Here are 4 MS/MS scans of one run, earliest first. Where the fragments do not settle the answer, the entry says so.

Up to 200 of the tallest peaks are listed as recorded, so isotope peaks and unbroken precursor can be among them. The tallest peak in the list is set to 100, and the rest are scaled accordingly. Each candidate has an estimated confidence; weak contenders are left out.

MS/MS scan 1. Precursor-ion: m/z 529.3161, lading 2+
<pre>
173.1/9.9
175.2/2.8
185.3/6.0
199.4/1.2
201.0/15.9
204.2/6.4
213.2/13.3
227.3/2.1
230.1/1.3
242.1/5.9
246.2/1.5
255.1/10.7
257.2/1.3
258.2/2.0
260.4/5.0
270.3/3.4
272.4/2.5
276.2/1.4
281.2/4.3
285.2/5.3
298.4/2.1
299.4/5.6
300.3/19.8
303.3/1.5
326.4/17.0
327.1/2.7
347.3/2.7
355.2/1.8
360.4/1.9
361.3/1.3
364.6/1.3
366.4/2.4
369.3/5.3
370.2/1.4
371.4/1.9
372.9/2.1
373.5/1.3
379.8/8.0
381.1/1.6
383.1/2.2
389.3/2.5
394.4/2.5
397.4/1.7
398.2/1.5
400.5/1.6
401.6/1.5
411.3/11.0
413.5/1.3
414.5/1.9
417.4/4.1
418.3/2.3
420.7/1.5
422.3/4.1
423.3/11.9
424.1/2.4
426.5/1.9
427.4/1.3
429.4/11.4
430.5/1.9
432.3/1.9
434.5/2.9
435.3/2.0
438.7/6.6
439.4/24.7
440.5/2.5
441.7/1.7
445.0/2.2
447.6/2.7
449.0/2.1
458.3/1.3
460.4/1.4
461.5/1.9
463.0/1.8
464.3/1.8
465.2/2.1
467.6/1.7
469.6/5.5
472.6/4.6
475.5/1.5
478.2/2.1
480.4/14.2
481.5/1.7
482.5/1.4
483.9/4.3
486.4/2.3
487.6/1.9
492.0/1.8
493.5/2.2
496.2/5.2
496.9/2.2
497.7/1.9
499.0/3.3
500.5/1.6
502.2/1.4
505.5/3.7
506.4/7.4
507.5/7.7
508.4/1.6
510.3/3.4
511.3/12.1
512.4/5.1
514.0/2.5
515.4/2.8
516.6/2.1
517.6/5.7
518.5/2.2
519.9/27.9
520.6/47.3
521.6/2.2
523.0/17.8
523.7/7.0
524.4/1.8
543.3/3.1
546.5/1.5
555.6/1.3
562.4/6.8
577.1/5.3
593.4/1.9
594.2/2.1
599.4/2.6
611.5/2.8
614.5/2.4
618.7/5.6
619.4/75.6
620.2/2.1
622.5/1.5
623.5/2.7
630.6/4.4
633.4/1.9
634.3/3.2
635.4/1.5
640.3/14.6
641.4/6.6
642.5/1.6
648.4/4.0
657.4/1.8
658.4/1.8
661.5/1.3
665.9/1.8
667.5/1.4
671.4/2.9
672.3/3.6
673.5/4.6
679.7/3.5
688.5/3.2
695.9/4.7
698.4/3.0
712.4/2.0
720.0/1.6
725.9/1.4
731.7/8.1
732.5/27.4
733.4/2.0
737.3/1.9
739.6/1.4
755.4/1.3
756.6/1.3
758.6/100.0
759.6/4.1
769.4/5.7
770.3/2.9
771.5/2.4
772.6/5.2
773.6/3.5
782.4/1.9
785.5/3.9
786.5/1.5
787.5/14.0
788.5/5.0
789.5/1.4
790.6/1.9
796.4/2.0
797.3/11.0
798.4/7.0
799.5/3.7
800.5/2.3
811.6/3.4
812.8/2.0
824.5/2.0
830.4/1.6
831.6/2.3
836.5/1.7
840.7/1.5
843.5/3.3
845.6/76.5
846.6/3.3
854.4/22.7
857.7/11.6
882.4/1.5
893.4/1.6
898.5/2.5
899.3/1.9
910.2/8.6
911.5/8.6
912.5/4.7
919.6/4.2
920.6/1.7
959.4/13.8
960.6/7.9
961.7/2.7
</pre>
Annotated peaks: none made
Sequence: no peptide assigned

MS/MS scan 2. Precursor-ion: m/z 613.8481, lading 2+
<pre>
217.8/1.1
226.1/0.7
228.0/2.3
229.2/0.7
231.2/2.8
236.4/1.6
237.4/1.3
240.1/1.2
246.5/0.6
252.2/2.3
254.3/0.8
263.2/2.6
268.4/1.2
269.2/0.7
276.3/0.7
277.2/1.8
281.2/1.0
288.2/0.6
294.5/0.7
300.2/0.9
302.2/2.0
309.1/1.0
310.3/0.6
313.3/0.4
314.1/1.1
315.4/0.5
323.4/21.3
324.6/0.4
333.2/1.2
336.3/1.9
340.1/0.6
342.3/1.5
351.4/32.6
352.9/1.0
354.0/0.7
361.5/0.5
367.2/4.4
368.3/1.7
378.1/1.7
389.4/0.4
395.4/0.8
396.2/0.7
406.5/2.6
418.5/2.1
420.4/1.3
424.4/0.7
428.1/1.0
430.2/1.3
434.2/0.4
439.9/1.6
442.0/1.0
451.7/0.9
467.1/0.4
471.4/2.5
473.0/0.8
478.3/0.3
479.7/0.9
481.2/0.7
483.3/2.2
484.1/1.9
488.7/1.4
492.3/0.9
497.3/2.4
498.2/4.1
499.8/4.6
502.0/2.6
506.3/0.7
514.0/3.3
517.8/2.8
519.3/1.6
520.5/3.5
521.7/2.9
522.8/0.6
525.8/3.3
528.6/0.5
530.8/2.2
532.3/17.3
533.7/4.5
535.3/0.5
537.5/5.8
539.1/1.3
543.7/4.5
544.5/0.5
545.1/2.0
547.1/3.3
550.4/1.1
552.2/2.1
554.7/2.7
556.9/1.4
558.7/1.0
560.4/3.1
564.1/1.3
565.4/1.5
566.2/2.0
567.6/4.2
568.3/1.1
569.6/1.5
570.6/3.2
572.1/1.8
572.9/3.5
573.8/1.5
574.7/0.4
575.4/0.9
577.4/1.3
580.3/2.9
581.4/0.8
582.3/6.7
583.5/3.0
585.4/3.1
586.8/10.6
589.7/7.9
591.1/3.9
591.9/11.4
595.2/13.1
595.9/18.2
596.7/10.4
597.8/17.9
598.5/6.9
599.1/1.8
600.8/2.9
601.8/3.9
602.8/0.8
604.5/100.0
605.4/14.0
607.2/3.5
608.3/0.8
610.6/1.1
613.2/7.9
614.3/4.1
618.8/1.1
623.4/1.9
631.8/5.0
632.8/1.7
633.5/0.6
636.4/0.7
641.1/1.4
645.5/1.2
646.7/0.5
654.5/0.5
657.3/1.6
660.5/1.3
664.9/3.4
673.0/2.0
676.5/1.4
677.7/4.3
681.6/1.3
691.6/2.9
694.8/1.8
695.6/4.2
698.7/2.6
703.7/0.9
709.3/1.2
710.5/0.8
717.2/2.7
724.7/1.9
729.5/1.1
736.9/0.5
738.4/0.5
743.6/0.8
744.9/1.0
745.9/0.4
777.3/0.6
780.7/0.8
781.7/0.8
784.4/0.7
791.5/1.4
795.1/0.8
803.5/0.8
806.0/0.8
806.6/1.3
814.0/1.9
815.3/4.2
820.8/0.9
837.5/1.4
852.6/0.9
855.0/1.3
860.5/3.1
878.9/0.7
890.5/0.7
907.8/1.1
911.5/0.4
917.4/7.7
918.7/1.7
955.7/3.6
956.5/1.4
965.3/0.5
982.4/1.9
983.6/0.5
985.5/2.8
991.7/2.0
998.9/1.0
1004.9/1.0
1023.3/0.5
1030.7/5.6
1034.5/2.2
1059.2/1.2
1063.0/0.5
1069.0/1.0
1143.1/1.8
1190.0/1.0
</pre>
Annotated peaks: none made
Sequence: none found

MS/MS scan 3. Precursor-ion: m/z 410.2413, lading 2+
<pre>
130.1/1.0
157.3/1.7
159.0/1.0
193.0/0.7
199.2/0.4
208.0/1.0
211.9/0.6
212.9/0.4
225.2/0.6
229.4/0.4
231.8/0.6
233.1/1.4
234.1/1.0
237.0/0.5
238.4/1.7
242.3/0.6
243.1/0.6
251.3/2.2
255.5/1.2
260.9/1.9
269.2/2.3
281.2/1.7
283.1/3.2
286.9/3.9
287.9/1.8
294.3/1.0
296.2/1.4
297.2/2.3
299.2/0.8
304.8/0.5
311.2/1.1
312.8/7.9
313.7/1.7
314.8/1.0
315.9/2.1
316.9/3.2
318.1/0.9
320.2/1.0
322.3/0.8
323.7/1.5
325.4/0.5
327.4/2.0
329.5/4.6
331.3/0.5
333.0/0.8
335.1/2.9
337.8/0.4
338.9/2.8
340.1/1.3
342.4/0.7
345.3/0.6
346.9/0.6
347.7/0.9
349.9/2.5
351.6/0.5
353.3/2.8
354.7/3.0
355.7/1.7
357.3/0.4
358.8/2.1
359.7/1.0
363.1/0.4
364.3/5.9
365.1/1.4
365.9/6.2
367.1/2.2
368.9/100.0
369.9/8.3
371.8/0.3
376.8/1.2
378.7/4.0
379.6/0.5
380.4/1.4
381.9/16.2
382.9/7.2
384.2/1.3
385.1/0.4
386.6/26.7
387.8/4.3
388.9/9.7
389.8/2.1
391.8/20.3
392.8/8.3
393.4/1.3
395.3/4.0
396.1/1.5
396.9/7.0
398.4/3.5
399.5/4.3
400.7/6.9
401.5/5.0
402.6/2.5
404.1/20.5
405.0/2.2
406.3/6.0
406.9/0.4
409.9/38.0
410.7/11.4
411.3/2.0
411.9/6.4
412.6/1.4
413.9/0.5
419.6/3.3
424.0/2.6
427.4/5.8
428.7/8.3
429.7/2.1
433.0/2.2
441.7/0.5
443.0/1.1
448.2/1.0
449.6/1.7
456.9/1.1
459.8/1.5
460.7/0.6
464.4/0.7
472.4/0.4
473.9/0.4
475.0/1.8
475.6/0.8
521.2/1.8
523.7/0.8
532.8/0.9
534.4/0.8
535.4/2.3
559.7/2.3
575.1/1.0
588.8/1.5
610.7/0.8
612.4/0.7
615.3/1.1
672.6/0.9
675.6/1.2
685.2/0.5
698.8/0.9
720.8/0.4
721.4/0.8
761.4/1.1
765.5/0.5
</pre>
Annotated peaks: none made
Sequence: not identified

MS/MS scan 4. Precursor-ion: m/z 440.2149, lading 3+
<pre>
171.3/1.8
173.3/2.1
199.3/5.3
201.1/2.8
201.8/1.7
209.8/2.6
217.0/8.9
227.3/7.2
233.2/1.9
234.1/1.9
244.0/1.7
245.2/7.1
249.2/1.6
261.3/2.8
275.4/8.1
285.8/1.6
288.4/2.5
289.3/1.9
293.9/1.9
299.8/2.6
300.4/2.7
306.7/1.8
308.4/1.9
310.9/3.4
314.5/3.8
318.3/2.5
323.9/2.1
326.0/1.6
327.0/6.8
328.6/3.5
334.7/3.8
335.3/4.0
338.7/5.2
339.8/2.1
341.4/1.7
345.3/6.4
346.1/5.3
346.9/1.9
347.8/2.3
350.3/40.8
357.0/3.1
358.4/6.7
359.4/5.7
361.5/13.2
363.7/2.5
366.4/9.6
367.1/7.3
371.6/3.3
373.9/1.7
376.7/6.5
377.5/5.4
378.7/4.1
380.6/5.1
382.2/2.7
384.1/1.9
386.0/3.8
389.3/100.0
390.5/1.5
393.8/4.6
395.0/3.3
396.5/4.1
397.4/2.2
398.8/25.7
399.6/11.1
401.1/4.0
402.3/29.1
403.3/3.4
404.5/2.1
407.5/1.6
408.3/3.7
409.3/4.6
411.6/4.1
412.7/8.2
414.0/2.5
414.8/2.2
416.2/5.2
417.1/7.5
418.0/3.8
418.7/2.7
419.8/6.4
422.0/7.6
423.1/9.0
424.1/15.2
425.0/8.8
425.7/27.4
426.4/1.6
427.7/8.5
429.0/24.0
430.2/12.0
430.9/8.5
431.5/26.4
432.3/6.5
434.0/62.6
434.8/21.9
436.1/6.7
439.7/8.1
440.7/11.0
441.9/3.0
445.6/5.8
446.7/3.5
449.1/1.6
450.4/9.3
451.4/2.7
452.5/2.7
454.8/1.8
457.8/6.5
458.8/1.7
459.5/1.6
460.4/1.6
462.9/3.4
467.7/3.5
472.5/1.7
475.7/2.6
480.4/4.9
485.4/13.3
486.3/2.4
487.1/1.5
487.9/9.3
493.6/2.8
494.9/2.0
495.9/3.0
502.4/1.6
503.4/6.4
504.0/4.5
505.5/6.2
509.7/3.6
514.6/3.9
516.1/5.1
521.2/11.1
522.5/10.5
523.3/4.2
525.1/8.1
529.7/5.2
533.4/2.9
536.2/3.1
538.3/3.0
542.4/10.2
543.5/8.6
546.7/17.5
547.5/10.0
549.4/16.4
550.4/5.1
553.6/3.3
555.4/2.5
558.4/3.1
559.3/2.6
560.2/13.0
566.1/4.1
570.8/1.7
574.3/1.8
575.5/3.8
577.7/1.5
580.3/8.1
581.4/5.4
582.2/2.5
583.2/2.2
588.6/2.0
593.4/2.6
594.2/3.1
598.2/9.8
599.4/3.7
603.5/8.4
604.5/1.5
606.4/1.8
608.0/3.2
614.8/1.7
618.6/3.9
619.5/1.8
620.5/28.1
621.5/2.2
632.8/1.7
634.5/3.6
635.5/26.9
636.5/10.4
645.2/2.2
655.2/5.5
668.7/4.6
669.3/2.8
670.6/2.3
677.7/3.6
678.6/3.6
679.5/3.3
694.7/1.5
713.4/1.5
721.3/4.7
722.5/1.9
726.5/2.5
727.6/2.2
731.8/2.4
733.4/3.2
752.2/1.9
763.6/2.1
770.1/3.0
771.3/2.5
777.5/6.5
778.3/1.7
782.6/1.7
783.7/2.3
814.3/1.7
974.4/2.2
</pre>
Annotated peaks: none made
Sequence: no peptide assigned

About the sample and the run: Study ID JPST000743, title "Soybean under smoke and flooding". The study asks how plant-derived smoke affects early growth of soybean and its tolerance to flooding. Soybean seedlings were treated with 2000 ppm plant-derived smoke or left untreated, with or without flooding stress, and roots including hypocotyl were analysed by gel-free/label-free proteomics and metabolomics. The protease used was trypsin. The spectra were recorded on LTQ Orbitrap. Fragments were measured at unit resolution, so match them within 0.5 m/z.